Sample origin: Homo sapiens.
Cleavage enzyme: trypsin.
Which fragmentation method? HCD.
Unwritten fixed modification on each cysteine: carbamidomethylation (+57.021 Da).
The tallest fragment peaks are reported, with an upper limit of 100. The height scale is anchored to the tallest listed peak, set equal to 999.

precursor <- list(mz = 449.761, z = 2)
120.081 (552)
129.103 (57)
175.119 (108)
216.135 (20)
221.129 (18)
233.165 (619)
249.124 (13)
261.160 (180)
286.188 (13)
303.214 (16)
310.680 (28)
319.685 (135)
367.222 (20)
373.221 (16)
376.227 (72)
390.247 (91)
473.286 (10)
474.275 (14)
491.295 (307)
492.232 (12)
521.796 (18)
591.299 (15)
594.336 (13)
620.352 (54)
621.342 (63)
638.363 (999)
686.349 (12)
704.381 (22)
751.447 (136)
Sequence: FLFTSKR, probability 99%
Chemical formula: C43H67N11O10; Matched intensity: 96%; Cleavages seen: 6 of 6; Neutral mass: 897.507 Da; Order not fixed by the main ion series: none
Peak labels: y5 638.36, a2 233.17, immonium F 120.08, y4 491.30, b2 261.16, y6 751.45, y5^2 319.69, y1 175.12, y3 390.25, y6^2 376.23, y5-NH3 621.34, y5-H2O 620.35, y5-H2O^2 310.68, internal-SK 216.14, y6-H2O^2 367.22, internal-FT-CO 221.13, y3-NH3 373.22, y2 303.21, internal-FT 249.12, y2-NH3 286.19, y4-H2O 473.29